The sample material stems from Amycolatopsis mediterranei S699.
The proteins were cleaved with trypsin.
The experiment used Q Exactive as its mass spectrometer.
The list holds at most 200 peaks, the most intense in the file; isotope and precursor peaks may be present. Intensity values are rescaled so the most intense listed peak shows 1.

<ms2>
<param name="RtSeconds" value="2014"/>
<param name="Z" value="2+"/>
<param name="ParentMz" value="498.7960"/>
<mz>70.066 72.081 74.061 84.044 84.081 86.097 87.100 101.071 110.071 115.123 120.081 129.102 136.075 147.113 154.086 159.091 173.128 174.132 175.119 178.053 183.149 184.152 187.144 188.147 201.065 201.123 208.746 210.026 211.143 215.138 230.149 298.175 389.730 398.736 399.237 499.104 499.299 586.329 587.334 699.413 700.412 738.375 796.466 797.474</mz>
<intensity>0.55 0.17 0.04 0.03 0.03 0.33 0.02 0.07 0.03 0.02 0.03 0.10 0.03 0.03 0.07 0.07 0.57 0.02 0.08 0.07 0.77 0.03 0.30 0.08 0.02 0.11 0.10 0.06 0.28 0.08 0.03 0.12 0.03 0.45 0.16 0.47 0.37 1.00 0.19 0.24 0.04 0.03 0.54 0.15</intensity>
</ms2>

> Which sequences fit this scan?
1. SIPISPQVR [99%]

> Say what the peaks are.
immonium P = 70.066; immonium V = 72.081; immonium Q-NH3 = 84.044; immonium L/I = 86.097; immonium L/I+i = 87.100; immonium Q = 101.071; a2 = 173.128; a2+i = 174.132; y1 = 175.119; internal IP-CO = 183.149; internal IP-CO+i = 184.152; b2 = 201.123; internal IP = 211.143; b3 = 298.175; y7-H2O^2 = 389.730; y7^2 = 398.736; y7^2+i = 399.237; y5 = 586.329; y5+i = 587.334; y6 = 699.413; y6+i = 700.412; y7 = 796.466; y7+i = 797.474